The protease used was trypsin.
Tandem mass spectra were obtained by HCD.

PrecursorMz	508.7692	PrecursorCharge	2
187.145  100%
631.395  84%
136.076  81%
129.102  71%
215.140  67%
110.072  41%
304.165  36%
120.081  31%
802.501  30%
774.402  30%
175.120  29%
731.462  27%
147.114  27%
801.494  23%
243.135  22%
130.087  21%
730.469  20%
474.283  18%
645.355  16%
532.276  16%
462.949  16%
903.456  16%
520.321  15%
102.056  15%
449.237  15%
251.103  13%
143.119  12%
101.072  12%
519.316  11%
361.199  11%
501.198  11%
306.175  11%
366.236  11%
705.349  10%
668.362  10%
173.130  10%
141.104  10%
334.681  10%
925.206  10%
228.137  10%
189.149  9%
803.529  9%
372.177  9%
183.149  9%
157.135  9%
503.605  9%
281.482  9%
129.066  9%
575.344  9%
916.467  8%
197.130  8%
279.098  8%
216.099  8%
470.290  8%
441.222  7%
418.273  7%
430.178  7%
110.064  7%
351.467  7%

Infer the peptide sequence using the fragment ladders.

The precursor at m/z 508.7692, charge 2+, has a neutral mass of 1015.524 Da.

From a start of water plus a proton (19.018), the y ions read from the C-terminal end:
y1 175.120: +156.102 = R
y2 304.165: +129.045 = E
y4 532.276: +228.111 = a gap that could be D + L/I, or E + V, or M + P
y5 645.355: +113.079 = L/I
y6 774.402: +129.047 = E
y7 903.456: +129.054 = E
Between the last y ion and the whole peptide (MH+): 113.08 = L/I

The b ions, taken from the N-terminus, build up from a proton (1.007):
b2 243.135: +242.128 = a gap that could be E + L/I, or K + N
b3 372.177: +129.042 = E

That gives LEEL{228.111}ER; these steps do not settle the rest. Read L as L or I.

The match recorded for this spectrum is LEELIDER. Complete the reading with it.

228.111: ID, 228.111 by calculation
Its calculated mass is 1015.519 Da, and the precursor gives 1015.524.

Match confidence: firm, 99%
Peaks accounted for: {"102.056": "imm E", "175.120": "y1", "215.140": "a2", "243.135": "b2", "304.165": "y2", "372.177": "b3", "532.276": "y4", "645.355": "y5", "774.402": "y6", "903.456": "y7"}